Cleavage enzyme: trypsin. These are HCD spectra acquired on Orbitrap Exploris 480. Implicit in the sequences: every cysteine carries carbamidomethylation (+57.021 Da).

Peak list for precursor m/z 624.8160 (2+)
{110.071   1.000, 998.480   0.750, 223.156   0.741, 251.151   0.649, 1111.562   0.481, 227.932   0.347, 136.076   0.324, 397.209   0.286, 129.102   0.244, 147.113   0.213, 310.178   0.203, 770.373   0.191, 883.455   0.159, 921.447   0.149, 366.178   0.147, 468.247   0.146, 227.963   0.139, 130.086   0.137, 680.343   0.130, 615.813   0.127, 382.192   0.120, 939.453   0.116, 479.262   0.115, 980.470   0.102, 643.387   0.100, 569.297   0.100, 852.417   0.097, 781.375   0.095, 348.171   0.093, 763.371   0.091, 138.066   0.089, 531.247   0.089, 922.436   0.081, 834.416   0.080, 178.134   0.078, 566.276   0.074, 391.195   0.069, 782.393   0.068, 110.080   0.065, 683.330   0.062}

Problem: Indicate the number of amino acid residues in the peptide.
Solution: 11 residues long.

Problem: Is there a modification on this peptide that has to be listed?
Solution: No, none to report.

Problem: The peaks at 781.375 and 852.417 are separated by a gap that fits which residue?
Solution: Observed 71.042, residue mass 71.037, matched to alanine (A).

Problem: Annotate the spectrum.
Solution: 110.071 = immonium H | 998.480 = y9 | 223.156 = a2 | 251.151 = b2 | 1111.562 = y10 | 136.076 = immonium Y | 397.209 = y3 | 129.102 = y1-H2O | 147.113 = y1 | 310.178 = y2 | 770.373 = y7 | 883.455 = y8 | 921.447 = b9-H2O | 366.178 = b3 | 468.247 = y4 | 130.086 = y1-NH3 | 680.343 = b6 | 615.813 = p-H2O++ | 382.192 = b7-H2O++ | 939.453 = b9 | 479.262 = b4 | 980.470 = y9-H2O | 569.297 = y5 | 852.417 = b8 | 781.375 = b7 | 348.171 = b3-H2O | 763.371 = b7-H2O | 922.436 = b9-NH3 | 834.416 = b8-H2O | 391.195 = b7++ | 683.330 = y6

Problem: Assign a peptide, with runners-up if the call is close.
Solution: HLDLSNTASYK, probability 99%

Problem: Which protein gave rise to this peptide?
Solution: Protein kinase C and casein kinase substrate in neurons protein 2 isoform X1 (Pacsin2, A0AAX6P7Y8, Heterocephalus glaber), residues 254 to 264.

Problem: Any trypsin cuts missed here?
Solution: Count: 0.